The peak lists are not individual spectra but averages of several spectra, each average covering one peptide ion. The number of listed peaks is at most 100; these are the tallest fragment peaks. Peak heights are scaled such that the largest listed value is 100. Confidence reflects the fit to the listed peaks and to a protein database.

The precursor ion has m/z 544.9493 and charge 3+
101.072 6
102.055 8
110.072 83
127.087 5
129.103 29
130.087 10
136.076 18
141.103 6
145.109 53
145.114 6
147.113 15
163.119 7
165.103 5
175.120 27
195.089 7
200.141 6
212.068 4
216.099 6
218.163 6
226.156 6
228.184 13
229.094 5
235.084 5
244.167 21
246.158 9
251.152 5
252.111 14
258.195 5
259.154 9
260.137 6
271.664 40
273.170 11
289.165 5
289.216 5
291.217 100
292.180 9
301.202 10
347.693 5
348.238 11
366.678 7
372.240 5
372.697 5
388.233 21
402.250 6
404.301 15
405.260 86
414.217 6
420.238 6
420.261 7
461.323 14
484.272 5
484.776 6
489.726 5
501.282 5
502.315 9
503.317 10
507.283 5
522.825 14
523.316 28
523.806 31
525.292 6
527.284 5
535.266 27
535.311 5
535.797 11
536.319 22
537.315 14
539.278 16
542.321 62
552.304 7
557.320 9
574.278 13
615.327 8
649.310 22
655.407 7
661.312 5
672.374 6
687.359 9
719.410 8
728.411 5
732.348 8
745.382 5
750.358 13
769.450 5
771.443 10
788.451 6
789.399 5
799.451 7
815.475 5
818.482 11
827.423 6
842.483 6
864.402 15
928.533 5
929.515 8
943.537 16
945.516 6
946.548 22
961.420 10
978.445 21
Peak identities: 291.217 [y1 +K(+144.10)], 405.260 [y2 +N], 542.321 [y3 +H], 271.664 [y3++], 655.407 [y4 +I], 769.450 [y5 +N], 292.180 [b1 +(+144.10)-F], 420.238 [b2 +Q], 535.266 [b3 +D], 649.310 [b4 +N], 750.358 [b5 +T], 864.402 [b6 +N], 978.445 [b7 +N], 388.233 [y2-NH3], 525.292 [y3-NH3], 732.348 [b5-H2O], 961.420 [b7-NH3], 539.278 [p-NH3+++], 216.099 [NT internal], 229.094 [NN internal], 251.152 [IH internal], 252.111 [HN internal], 101.072 [imm. Q], 110.072 [imm. H], 145.109 [cleaved tag]
Rank 1: (+144.10)-FQDNTNNIHNK(+144.10) [very high]
Calculated mass: 1631.8260 Da
Explained intensity: 48%
Cleavages seen: 10 of 10

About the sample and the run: The biological material was derived from Plasmodium falciparum. Peptides were fragmented with HCD.